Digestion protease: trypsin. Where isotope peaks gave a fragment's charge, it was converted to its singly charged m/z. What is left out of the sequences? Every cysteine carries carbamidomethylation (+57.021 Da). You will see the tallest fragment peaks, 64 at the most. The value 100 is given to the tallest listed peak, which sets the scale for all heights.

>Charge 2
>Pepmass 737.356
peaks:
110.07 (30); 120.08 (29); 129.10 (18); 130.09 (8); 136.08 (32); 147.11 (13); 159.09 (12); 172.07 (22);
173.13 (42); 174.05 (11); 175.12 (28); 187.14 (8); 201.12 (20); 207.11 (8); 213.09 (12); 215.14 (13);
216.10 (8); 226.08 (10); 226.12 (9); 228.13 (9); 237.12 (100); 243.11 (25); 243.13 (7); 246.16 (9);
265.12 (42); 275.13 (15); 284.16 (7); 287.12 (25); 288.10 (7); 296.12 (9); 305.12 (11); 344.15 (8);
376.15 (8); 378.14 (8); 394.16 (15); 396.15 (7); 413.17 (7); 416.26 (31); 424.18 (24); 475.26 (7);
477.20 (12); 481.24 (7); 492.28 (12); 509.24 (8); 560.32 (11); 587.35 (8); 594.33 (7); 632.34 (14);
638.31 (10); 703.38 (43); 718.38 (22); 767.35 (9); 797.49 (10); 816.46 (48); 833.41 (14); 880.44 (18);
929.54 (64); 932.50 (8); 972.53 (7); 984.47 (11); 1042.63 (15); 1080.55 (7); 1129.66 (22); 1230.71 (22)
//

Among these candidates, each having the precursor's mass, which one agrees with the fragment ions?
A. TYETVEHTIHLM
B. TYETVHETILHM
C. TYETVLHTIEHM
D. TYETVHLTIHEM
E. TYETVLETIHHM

Chosen: E (TYETVLETIHHM).

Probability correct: 0.99
Assigned peaks: 110.07 is imm. H; 136.08 is imm. Y; 237.12 is a2; 265.12 is b2; 287.12 is y2; 376.15 is b3-H2O; 394.16 is b3; 424.18 is y3; 477.20 is b4-H2O; 481.24 is int ETIH; 638.31 is y5; 767.35 is y6; 880.44 is y7; 1080.55 is y9